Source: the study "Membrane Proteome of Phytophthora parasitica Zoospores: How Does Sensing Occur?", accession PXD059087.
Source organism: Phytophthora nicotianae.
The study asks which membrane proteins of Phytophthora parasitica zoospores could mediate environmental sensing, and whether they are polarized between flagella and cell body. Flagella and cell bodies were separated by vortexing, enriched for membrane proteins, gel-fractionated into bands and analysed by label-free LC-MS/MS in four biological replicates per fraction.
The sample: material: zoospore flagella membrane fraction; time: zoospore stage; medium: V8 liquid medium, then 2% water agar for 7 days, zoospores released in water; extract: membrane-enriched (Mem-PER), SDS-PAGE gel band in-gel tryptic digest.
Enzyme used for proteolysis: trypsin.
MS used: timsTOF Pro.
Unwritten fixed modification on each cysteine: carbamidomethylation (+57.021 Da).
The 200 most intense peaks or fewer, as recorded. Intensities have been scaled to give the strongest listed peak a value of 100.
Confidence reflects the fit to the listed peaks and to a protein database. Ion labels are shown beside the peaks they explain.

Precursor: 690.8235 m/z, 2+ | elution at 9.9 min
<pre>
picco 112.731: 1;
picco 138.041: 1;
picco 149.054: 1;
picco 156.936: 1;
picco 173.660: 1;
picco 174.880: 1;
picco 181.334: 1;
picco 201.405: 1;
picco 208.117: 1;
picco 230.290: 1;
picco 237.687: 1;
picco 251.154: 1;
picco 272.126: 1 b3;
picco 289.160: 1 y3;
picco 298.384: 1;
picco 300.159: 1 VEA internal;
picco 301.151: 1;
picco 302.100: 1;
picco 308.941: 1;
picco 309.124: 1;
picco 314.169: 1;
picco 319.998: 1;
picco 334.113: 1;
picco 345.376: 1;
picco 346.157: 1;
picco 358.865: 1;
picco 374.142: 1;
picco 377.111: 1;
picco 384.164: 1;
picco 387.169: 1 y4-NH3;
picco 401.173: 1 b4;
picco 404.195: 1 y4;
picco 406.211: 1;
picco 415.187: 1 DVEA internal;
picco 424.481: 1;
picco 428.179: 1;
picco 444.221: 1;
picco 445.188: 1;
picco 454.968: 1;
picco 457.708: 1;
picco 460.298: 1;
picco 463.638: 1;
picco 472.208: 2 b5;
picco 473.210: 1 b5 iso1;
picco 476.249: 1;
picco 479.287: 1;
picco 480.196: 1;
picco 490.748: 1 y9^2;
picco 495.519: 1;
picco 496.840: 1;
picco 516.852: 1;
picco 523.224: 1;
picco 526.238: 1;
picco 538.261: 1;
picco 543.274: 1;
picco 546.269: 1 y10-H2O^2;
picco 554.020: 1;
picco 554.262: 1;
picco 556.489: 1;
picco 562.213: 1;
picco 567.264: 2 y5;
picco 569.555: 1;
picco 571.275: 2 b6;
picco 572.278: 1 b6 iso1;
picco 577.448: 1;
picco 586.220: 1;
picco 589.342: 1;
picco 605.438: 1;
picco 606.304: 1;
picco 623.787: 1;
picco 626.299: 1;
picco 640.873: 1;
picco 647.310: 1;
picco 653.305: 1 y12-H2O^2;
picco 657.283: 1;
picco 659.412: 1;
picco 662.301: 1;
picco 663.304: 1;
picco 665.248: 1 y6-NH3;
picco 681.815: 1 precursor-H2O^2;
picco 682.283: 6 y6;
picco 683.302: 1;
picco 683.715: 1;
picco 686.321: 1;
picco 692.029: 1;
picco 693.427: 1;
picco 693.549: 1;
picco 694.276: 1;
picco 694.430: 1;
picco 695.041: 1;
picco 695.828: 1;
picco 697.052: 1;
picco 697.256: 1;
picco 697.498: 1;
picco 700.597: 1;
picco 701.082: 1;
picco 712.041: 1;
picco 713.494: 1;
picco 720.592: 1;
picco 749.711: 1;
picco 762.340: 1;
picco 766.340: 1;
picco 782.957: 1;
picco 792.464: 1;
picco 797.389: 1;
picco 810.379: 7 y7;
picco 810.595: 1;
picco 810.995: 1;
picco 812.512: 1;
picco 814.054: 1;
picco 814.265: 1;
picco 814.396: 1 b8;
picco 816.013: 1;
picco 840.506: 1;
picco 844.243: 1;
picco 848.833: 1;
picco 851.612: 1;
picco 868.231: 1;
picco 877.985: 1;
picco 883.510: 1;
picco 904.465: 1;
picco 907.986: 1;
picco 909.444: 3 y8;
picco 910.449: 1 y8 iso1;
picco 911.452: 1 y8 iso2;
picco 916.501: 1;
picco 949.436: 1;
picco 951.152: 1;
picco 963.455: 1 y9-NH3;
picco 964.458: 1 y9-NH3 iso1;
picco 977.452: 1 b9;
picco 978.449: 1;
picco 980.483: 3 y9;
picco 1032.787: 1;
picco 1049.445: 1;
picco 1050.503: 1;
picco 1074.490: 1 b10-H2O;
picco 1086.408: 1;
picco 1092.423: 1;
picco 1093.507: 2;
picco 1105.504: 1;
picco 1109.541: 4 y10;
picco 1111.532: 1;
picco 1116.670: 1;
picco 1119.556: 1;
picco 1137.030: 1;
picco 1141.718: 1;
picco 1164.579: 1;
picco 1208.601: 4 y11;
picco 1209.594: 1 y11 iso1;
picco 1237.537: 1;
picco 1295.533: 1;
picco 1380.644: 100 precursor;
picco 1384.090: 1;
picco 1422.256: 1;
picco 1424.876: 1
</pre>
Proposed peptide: GDVEAVKDYDGGR - near certain
Elemental formula: C57H89N17O23
Backbone bonds with an ion: 9 of 12
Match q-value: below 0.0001
Neutral mass: 1379.632 Da